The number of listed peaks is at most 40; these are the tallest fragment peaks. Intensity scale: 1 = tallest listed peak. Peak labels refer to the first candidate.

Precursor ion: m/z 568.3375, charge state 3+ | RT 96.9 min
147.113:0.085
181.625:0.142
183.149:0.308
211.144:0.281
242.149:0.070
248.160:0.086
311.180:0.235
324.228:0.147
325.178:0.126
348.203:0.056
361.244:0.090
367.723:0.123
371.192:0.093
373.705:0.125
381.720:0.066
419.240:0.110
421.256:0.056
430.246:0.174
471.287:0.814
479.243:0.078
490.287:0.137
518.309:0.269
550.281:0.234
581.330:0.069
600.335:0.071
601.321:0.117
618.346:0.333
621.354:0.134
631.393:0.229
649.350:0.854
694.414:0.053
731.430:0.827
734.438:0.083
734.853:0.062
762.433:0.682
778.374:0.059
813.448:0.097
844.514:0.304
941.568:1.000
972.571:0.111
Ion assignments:
147.11	y1 +K
248.16	y2 +T
361.24	y3 +L
490.29	y4 +E
618.35	y5 +Q
731.43	y6 +L
844.51	y7 +L
941.57	y8 +P
471.29	y8²⁺
479.24	b4
550.28	b5 +A
649.35	b6 +V
325.18	b6²⁺
762.43	b7 +I
381.72	b7²⁺
430.25	b8²⁺ +P
972.57	b9 +L
600.34	y5-H2O
601.32	y5-NH3
621.35	a6
734.44	a7
183.15	int. PL-CO
211.14	int. PL
242.15	int. LQ
324.23	int. IPL
348.20	int. PLH
371.19	int. LQE
419.24	int. PLHA
421.26	int. LHAV
518.31	int. PLHAV
581.33	int. PLLQE
631.39	int. PLHAVI
694.41	int. PLLQEL
Match: MPLHAVIPLLQELTK [firm]
Modifications: none | Mass error: +3.2 ppm | Bonds covered: 11 of 14 | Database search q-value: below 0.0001 | Neutral mass: 1701.991 Da

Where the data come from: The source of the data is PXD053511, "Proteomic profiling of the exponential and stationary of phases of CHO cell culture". Sampled organism(s): Cricetulus griseus. A non-antibody-producing CHO-K1GS cell line was grown in shake flasks to compare the proteome of exponential and stationary growth phases. Cells were harvested at 96 h (exponential, n = 4 flasks) and at 168 h (stationary, n = 4 flasks) after seeding. Experimental condition: strain: CHO-K1GS (non-antibody producing); material: cell pellet; medium: CD FortiCHO with 4 mM L-glutamine; treatment: cycloheximide before harvest; dose: 100 µg/ml for 5 min; time: 96 h (exponential phase). enzyme=trypsin. Mass spectrometer Orbitrap Eclipse, fragmentation HCD.